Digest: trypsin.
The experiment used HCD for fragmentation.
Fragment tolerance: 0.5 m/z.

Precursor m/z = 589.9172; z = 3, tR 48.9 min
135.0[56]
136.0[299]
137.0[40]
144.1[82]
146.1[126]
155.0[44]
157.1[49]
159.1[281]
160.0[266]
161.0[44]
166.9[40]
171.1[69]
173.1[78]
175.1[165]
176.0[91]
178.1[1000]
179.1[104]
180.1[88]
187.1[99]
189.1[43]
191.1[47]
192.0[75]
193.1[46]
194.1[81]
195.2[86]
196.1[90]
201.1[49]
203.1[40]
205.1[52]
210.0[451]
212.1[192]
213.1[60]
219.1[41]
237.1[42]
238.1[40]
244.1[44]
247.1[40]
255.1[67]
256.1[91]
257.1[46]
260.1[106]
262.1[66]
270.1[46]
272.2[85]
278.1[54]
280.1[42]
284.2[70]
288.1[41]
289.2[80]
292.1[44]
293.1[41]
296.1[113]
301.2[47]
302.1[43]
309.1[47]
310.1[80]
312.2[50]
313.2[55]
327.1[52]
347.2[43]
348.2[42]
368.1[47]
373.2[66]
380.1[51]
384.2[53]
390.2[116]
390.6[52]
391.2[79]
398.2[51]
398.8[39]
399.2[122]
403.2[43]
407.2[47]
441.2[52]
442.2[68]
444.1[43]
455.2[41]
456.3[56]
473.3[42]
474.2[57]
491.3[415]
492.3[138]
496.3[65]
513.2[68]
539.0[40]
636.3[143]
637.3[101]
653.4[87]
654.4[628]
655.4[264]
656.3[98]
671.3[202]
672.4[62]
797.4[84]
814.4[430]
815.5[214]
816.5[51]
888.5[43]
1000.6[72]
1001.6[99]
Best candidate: NPDGETGPWC[Carbamidomethyl]YTTNR
Match confidence: 99%
Modifications: carbamidomethylation on C10; Chemical formula: C74H106N22O27S; Calculated monoisotopic mass: 1766.7318 Da; Precursor mass error: -1.2 ppm; Share of listed intensity explained: 40%; Residues whose order the peaks leave open: N1-P2, D3-G4, T6-G7
Interpreted peaks: imm(Y) 136.0 | imm(W) 159.1 | y1 175.1 | b2-H2O 194.1 | b2 212.1 | y2-NH3 272.2 | y2 289.2 | b4 384.2 | y3 390.2 | y4 491.3 | y4 isotope 492.3 | b5 513.2 | y5-H2O 636.3 | b7-H2O 653.4 | y5 654.4 | y5 isotope 655.4 | b7 671.3 | b7 isotope 672.4 | b14 2+ or y6-NH3 797.4 | y6 814.4 | y6 isotope 815.5 | y7 1000.6